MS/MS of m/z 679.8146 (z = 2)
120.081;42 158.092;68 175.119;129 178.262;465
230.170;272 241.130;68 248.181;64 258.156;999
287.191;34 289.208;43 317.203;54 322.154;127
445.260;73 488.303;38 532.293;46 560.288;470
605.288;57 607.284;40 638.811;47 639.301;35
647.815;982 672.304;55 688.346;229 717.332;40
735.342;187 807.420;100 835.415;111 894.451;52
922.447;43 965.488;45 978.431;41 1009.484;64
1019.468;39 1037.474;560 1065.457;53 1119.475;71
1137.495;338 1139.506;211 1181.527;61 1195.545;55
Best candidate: (+229.16)-SQDQFSDM(+15.99)R (99%)
Modified residues: a TMT 6/10/11-plex tag on the N-terminus and oxidation on M8; Error: +0.8 ppm; Explained intensity: 73%; Backbone bonds with an ion: 8 of 8; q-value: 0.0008; Residues whose order the peaks leave open: none
Annotation:
120.081;42(immonium F) 158.092;68(y1-NH3) 175.119;129(y1) 178.262;465(?)
230.170;272(whole tag) 241.130;68(?) 248.181;64(?) 258.156;999(y2-CH4SO)
287.191;34(?) 289.208;43(a1) 317.203;54(b1) 322.154;127(y2)
445.260;73(b2) 488.303;38(?) 532.293;46(a3) 560.288;470(b3)
605.288;57(?) 607.284;40(y5-CH4SO) 638.811;47(?) 639.301;35(?)
647.815;982(parent-CH4SO^2) 672.304;55(?) 688.346;229(b4) 717.332;40(?)
735.342;187(y6-CH4SO) 807.420;100(a5) 835.415;111(b5) 894.451;52(a6)
922.447;43(b6) 965.488;45(?) 978.431;41(y8-CH4SO) 1009.484;64(a7)
1019.468;39(b7-H2O) 1037.474;560(b7) 1065.457;53(?) 1119.475;71(?)
1137.495;338(?) 1139.506;211(?) 1181.527;61(?) 1195.545;55(?)

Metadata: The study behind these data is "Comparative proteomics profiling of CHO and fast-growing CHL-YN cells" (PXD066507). Organism(s): Cricetulus griseus. The sample: tmt channels: CHO-K1-IgG cells, CHL-YN-IgG cells, lung tissue (triplicates); fraction: 23. The proteins were cleaved with trypsin. The measurements used Orbitrap Fusion Lumos as the mass spectrometer and HCD for fragmentation.